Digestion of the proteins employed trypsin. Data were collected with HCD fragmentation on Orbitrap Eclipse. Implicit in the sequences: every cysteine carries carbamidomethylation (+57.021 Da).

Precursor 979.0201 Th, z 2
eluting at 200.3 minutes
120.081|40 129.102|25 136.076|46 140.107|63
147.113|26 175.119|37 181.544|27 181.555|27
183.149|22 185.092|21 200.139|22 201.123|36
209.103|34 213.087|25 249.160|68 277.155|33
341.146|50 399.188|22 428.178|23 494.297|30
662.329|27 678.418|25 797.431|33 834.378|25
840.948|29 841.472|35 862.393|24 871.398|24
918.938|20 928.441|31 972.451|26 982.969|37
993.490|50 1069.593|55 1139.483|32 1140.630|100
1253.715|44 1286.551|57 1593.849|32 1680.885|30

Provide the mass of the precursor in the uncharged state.
1956.026 Da, obtained as 2 × (m/z − 1.00728).

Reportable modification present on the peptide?
Yes, this peptide has propionylation on K12.

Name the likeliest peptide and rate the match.
  YISPDQLADLYK(+56.03)SFIK [90%]

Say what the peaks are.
{"y1": 147.113, "y4": 494.297, "y5": 678.418, "y8": 1069.593, "y9": 1140.630, "y10": 1253.715, "y13": 1593.849, "y13^2": 797.431, "y14": 1680.885, "y14^2": 840.948, "b2": 277.155, "y1-18": 129.102, "a2": 249.160, "int. SP": 185.092, "int. IS": 201.123, "int. PD": 213.087, "int. PDQ": 341.146, "int. SPDQ": 428.178, "imm. F": 120.081, "imm. Y": 136.076}

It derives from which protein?
Alpha-enolase (ENO1, P06733, Homo sapiens), residues 270 to 285.

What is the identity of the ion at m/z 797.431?
The signal at m/z 797.431 corresponds to y13^2, namely the last 13 residues (PDQLADLYKSFIK), charge 2+.